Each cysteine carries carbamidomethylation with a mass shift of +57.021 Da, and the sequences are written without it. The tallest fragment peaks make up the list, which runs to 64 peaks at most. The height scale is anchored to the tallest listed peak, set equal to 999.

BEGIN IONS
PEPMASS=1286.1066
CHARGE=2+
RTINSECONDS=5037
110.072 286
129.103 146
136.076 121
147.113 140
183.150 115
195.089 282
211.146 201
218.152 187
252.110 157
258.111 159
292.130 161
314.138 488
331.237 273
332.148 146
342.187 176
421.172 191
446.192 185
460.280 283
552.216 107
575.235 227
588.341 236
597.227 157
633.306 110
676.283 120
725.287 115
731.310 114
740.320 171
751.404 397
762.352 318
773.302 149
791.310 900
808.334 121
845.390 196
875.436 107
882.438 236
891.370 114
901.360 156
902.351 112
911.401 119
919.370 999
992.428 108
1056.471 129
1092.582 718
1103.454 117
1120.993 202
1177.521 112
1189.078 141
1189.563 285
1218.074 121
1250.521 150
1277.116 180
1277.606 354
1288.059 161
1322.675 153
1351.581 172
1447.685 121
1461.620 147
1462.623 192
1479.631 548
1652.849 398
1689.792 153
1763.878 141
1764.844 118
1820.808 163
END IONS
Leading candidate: HGHNETDQPSFTQPLMYQEIAK
Reliability: confident
Other contenders: none found
PTMs: none; Formula: C112H167N31O37S; Monoisotopic mass: 2570.1860 Da; Error: +4.9 ppm; Bonds covered: 18 of 21; Protein match: 2-oxoglutarate dehydrogenase, mitochondrial (KGD1, A0A1D8PJ26); Taxon: Candida albicans; Residues the ladder does not order: H1-G2, P9-S10, P14-L15
Matched peaks:
  110.072 Imm-H
  129.103 y1-H2O+
  136.076 Imm-Y
  147.113 y1+
  183.150 PL-CO internal
  195.089 b2+
  211.146 PL internal
  218.152 y2+
  252.110 HN internal
  258.111 QE internal
  292.130 YQ internal
  314.138 b3-H2O+
  331.237 y3+
  332.148 b3+
  342.187 PLM internal
  421.172 YQE internal
  446.192 b4+
  460.280 y4+
  552.216 MYQE internal
  575.235 b5+
  588.341 y5+
  633.306 PLMYQ internal
  676.283 b6+
  731.310 b13-H2O++
  740.320 b13++
  751.404 y6+
  762.352 PLMYQE internal
  773.302 b7-H2O+
  791.310 b7+
  845.390 b15++
  882.438 y7+
  891.370 a8+
  901.360 b8-H2O+
  902.351 b8-NH3+
  919.370 b8+
  1056.471 b18++
  1092.582 y9+
  1103.454 b10+
  1120.993 b19++
  1189.078 y20++
  1250.521 b11+
  1277.116 parent-H2O++
  1277.606 parent-NH3++
  1351.581 b12+
  1461.620 b13-H2O+
  1462.623 b13-H2O+ isotope
  1479.631 b13+
  1652.849 y14+
  1763.878 y15-NH3+
  1820.808 b16+

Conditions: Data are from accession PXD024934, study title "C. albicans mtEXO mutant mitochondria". The biological material was derived from Candida albicans. Sample conditions: material: isolated mitochondria; extract: FASP trypsin digest. Peptides were produced with trypsin as the protease. Instrument: LTQ Orbitrap Elite, HCD.